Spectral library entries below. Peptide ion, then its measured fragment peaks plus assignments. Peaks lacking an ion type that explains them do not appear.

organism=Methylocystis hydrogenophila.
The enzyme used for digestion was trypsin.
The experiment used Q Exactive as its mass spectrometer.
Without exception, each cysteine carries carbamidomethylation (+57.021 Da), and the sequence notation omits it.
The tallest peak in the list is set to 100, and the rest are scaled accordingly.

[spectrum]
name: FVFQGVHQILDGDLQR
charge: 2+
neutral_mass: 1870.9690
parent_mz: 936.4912
175.119(31.5) y1
219.149(32.1) a2
247.144(35.6) b2
276.134(17.6) int. FQ
333.156(12.3) int. FQG
394.215(11.8) b3
416.261(60.2) y3
432.223(8.0) int. VFQG
514.261(8.0) y4-NH3
531.292(7.6) y4
579.293(16.8) b5
588.311(89.0) y5
597.815(31.0) y10++
650.364(9.3) a6
675.861(12.7) y12++
678.361(8.8) b6
703.335(27.3) y6
730.885(10.6) y13-H2O++
731.380(30.8) y13-NH3++
739.887(10.3) y13++
804.911(9.9) y14-NH3++
813.423(72.9) y14++
816.422(58.0) y7
862.964(7.5) y15++
927.489(13.9) p-H2O++
927.983(32.3) p-NH3++
929.505(51.0) y8
943.478(27.4) b8
1040.539(14.9) y9-NH3
1056.567(20.2) b9
1057.565(59.9) y9
1169.652(10.9) b10
1194.623(100.0) y10
1284.678(23.7) b11
1293.696(12.7) y11
1350.713(44.7) y12
1456.719(13.0) b13
1478.772(11.1) y13
1625.837(10.5) y14
How sure: very strong, 99%

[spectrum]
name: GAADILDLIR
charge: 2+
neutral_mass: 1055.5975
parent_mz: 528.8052
86.097(53.1) L/I immonium
101.071(43.7) a2
115.087(2.8) int. AA-CO
129.066(75.9) b2
143.082(3.1) int. AA
159.077(6.0) int. AD-CO
175.119(21.6) y1
187.071(10.2) int. AD
199.180(5.6) int. IL-CO
200.103(21.7) b3
201.123(9.9) int. DI-CO
227.175(3.6) int. IL
229.118(6.6) int. DI
258.109(5.1) int. AAD
271.176(2.6) y2-NH3
288.203(6.9) y2
297.119(3.0) b4-H2O
300.155(8.7) int. ADI
315.130(37.3) b4
342.202(5.2) int. DIL
371.745(2.5) y6++
400.218(10.5) a5
401.287(27.7) y3
410.204(3.2) b5-H2O
428.214(10.1) b5
516.314(50.9) y4
519.801(6.4) p-H2O++
629.398(100.0) y5
742.482(42.9) y6
857.509(48.7) y7
928.545(27.3) y8
How sure: very strong, 99%

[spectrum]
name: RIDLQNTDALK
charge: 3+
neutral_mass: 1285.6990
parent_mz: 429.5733
101.071(20.5) Q immonium
112.087(2.7) R-NH3 immonium
129.102(21.2) y1-H2O
130.087(13.1) y1-NH3
147.113(22.6) y1
157.134(8.9) int. AL-CO
185.129(2.8) int. AL
201.123(5.0) int. ID-CO
216.099(5.2) int. NT
229.118(3.5) int. ID
242.150(3.5) int. LQ
260.197(16.1) y2
270.193(9.0) b2
288.118(5.7) int. TDA
331.125(4.0) int. NTD
331.235(13.3) y3
385.219(100.0) b3
402.162(7.1) int. NTDA
446.261(13.1) y4
470.311(4.0) a4
498.304(44.1) b4
547.308(12.5) y5
598.363(3.7) a5
626.365(14.6) b5
644.325(11.1) y6-NH3
661.352(27.5) y6
723.379(2.8) b6-NH3
740.404(2.9) b6
772.381(7.1) y7-NH3
How sure: very strong, 99%